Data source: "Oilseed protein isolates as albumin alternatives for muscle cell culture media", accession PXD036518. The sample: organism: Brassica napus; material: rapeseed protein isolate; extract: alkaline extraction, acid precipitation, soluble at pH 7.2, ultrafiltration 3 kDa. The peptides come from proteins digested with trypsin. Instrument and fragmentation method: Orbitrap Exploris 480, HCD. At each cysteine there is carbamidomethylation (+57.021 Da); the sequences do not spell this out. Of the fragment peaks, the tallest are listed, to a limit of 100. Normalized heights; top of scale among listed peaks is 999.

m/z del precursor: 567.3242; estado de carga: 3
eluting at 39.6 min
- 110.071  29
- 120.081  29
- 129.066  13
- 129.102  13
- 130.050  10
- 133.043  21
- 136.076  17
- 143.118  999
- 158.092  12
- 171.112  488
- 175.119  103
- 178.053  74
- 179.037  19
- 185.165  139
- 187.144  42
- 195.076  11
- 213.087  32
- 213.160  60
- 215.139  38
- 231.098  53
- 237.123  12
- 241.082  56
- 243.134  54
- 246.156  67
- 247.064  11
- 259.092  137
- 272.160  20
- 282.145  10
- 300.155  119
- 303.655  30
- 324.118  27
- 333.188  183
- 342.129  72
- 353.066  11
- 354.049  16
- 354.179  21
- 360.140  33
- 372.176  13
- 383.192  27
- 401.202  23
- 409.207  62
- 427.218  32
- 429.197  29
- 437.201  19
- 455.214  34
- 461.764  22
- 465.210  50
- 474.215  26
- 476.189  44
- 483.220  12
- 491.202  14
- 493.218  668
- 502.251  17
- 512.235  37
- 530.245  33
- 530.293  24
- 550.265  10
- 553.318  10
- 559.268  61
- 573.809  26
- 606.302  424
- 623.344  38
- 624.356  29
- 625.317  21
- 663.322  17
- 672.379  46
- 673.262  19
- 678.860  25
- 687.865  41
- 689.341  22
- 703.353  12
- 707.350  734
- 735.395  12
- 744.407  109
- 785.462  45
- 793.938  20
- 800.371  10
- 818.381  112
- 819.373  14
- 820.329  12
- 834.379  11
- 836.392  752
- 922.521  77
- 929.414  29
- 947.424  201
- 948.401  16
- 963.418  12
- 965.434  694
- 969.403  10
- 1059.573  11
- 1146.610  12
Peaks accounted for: y1 175.119 | y6 672.379 | y7 785.462 | y8 922.521 | y8²⁺ 461.764 | y9 1059.573 | y9²⁺ 530.293 | y10 1146.610 | y10²⁺ 573.809 | y11²⁺ 623.344 | y12²⁺ 687.865 | y13²⁺ 744.407 | y14²⁺ 793.938 | b2 213.160 | y1-NH3 158.092 | y12-H2O²⁺ 678.860 | y13-H2O²⁺ 735.395 | a2 185.165 | imm. H 110.071
Best match: LVLEVSHHLGQNVVR - 0.90
Modified residues: none
Molecular formula: C75H126N24O21
Precursor error: -1.3 ppm
Bonds covered: 10 of 14
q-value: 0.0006
Precursor neutral mass: 1698.951 Da